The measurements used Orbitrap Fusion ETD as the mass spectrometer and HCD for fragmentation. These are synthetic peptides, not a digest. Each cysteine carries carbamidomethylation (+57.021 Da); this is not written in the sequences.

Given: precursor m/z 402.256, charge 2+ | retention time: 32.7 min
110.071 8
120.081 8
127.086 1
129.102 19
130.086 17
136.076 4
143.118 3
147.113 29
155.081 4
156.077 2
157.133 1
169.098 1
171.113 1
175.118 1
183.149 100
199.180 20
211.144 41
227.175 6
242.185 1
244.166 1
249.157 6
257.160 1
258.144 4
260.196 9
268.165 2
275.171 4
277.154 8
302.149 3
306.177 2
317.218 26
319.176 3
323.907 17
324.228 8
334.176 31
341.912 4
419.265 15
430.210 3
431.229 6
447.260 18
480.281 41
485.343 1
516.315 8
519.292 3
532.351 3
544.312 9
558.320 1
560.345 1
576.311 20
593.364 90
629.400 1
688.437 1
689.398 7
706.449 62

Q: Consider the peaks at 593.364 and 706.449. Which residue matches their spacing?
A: The gap amounts to 113.085; the matching residue is leucine or isoleucine (L/I) at residue mass 113.084.

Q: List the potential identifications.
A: PIIYGIK (prob. 99%)

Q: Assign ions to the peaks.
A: y1 147.113, y2 260.196, y3 317.218, y4 480.281, y5 593.364, y6 706.449, b2 211.144, b3 324.228, b5 544.312, y1-H2O 129.102, y1-NH3 130.086, y2-H2O 242.185, a2 183.149, a5 516.315, int GI-CO 143.118, int GI 171.113, int II-CO 199.180, int II 227.175, int IY-CO 249.157, int IY 277.154, int IYG 334.176, int IIYG 447.260, imm(Y) 136.076

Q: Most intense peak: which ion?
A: m/z 183.149 is identified as a2, representing the first 2 residues (PI), charge 1+, minus CO.